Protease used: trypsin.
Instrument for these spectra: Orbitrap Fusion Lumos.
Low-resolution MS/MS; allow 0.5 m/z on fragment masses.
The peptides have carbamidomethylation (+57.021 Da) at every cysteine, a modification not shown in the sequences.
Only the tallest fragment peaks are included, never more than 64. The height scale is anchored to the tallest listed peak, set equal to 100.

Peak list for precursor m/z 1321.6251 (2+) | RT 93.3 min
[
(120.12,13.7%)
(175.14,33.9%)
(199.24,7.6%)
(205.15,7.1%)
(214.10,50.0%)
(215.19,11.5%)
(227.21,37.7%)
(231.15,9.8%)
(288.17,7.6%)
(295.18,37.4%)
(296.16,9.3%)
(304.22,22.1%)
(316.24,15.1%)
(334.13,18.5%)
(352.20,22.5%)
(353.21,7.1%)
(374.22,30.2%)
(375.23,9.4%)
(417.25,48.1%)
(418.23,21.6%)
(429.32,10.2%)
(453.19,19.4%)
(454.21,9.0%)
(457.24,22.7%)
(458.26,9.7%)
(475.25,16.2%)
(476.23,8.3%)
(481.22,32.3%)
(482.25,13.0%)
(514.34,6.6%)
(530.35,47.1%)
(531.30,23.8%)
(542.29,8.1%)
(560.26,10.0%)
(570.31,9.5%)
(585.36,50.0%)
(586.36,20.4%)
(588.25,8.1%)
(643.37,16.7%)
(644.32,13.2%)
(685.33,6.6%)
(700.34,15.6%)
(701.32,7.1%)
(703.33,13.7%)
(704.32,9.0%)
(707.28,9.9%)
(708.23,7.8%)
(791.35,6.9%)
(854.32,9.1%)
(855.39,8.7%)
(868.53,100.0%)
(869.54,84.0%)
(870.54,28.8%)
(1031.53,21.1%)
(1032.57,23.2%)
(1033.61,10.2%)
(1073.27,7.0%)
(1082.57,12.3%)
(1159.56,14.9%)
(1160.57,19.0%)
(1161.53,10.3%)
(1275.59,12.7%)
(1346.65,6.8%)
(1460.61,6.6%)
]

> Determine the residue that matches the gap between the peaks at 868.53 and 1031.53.
Observed 163.00, residue mass 163.06, matched to tyrosine (Y).

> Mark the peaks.
175.14 [y(1) +R] | 304.22 [y(2) +E] | 417.25 [y(3) +L] | 530.35 [y(4) +L] | 643.37 [y(5) +I] | 868.53 [y(7) +PQ] | 1031.53 [y(8) +Y] | 1159.56 [y(9) +Q] | 295.18 [b(2) +FM[+15.9949]] | 352.20 [b(3) +G] | 481.22 [b(4) +E] | 707.28 [b(6) +PE] | 854.32 [b(7) +F] | 334.13 [b(3)-H2O] | 560.26 [b(5)-H2O] | 453.19 [a(4)] | 353.21 [b(3) isotope] | 482.25 [b(4) isotope]

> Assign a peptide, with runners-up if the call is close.
FM[+15.9949]GEPEFTIDNADQYPQILLER (99%)